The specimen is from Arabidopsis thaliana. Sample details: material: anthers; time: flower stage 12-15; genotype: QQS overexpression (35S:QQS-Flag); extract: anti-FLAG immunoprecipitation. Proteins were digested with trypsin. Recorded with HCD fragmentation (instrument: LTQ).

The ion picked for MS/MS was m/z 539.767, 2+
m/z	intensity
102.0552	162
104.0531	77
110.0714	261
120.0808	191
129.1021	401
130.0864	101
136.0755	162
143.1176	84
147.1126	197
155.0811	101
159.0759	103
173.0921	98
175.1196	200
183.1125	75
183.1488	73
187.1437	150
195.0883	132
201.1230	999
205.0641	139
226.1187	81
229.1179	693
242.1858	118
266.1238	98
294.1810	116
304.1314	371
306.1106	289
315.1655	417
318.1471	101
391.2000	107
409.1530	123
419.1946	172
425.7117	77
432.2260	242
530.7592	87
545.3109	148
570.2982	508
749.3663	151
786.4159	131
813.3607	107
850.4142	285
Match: VETGM[Oxidation]IKPGM
Confidence: secure, 99%
Alternative assignments: nothing close
Calculated mass: 1077.5199 Da | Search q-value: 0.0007 | Precursor neutral mass: 1077.519 Da | Cleavage: one end was not made by the enzyme | Order not shown by the fragments: V1-E2, G4-M5, P8-M10
Peaks accounted for:
102.0552	162	imm(E)
104.0531	77	imm(M)
110.0714	261	unassigned
120.0808	191	unassigned
129.1021	401	unassigned
130.0864	101	unassigned
136.0755	162	unassigned
143.1176	84	unassigned
147.1126	197	unassigned
155.0811	101	unassigned
159.0759	103	unassigned
173.0921	98	unassigned
175.1196	200	unassigned
183.1125	75	unassigned
183.1488	73	unassigned
187.1437	150	unassigned
195.0883	132	unassigned
201.1230	999	a2
205.0641	139	unassigned
226.1187	81	unassigned
229.1179	693	b2
242.1858	118	unassigned
266.1238	98	unassigned
294.1810	116	unassigned
304.1314	371	y3
306.1106	289	TGM[Oxidation] internal
315.1655	417	unassigned
318.1471	101	GM[Oxidation]I internal
391.2000	107	unassigned
409.1530	123	unassigned
419.1946	172	TGM[Oxidation]I internal
425.7117	77	y8^2
432.2260	242	y4
530.7592	87	p-18^2
545.3109	148	y5
570.2982	508	unassigned
749.3663	151	y7
786.4159	131	y8-64
813.3607	107	unassigned
850.4142	285	y8